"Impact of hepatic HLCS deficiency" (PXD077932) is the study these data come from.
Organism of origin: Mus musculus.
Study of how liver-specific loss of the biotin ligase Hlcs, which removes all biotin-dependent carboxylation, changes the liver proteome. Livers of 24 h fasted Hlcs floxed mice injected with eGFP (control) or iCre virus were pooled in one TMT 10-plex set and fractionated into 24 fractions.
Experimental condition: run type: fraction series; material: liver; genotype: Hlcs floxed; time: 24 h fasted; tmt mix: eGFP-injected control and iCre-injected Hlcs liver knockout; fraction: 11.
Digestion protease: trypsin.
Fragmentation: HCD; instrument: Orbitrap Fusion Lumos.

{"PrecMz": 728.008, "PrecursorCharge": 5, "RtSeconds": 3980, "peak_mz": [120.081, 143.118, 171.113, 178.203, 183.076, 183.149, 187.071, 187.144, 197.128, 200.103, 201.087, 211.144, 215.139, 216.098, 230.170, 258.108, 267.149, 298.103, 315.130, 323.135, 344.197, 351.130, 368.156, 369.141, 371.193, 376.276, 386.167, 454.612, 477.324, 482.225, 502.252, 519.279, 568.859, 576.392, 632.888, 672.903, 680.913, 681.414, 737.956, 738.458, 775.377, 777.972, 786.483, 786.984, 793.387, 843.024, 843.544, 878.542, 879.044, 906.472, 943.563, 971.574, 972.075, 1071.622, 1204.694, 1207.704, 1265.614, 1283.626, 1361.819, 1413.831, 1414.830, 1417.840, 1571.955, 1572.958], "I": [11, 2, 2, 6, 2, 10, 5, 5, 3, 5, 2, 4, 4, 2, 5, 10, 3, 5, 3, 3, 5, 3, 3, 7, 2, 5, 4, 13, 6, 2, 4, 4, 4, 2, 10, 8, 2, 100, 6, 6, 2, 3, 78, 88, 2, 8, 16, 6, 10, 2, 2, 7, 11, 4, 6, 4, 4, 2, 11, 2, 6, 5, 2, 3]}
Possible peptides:
1. LTFFNSTLNTSGLVAQGEALPIPGAHRPGLVTK(tmt) (good)
Formula: C162[13C]4H268N43[15N]O47; Calculated monoisotopic mass: 3635.0038 Da; Intensity explained: 88%; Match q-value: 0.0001; Taxon: Mus musculus; Order taken from the database: L1-T2, F3-G12, L13-Q16, G17-E18, G24-A25, H26-R27, P28-L30
Fragment assignments:
y1: 376.276
y2: 477.324
y3: 576.392
y6: 843.544
y8++: 568.859
y10++: 632.888
y11: 1361.819
y11++: 681.414
y11+++: 454.612
y12++: 737.956
y13: 1571.955
y13++: 786.483
y14++: 843.024
y15++: 878.542
y17++: 971.574
b2: 215.139
b12: 1283.626
y11-NH3++: 672.903
y13-NH3++: 777.972
b2-H2O: 197.128
b3-H2O: 344.197
b7-H2O: 793.387
b8-H2O: 906.472
b12-H2O: 1265.614
a2: 187.144
GL-CO internal: 143.118
GL internal: 171.113
EA-H2O internal: 183.076
LP-CO internal: 183.149
GE internal: 187.071
AQ internal: 200.103
EA internal: 201.087
LP internal: 211.144
NT internal: 216.098
GEA internal: 258.108
QGE internal: 315.130
GEAL internal: 371.193
AQGE internal: 386.167
PGAHR internal: 519.279
F immonium: 120.081
intact tag: 230.170
y12++ 13C: 738.458
y13++ 13C: 786.984
y15++ 13C: 879.044
y17++ 13C: 972.075
y13 13C: 1572.958